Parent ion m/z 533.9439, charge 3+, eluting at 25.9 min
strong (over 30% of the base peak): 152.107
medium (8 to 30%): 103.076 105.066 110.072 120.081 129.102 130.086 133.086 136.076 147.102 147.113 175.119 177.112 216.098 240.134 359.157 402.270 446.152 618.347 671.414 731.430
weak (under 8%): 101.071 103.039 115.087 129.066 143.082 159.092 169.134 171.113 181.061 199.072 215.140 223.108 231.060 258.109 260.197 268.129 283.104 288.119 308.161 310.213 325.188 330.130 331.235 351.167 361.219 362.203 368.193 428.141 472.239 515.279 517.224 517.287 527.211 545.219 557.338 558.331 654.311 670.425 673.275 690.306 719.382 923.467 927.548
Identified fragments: 101.071 = imm. Q | 129.102 = y1-H2O | 130.086 = y1-NH3 | 147.113 = y1 | 199.072 = b2-NH3 | 216.098 = b2 | 258.109 = int DAA | 260.197 = y2 | 288.119 = int TDA | 330.130 = int DDV | 331.235 = y3 | 359.157 = int TDAA | 402.270 = y4 | 428.141 = b4-H2O | 446.152 = b4 | 517.224 = a5 | 527.211 = b5-H2O | 545.219 = b5 | 618.347 = y6 | 673.275 = b6 | 731.430 = y7 | 927.548 = y8
First choice: SQDDVQK(cr)LTDAAIK
How sure: almost certain
Mods: crotonylation on K7; Chemical formula: C68H114N18O26; Theoretical neutral mass: 1598.8152 Da; Bonds covered: 10 of 13; Observed mass: 1598.810 Da; Residues the ladder does not order: S1-Q2, T9-D10

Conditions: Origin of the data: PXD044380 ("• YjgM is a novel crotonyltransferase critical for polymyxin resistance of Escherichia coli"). Species: Escherichia coli. Experimental condition: material: whole-cell protein; genotype: wild type; extract: crotonyl-lysine peptide enrichment. The sample was digested using trypsin. The fragmentation method was HCD, and the measurements were made on Q Exactive.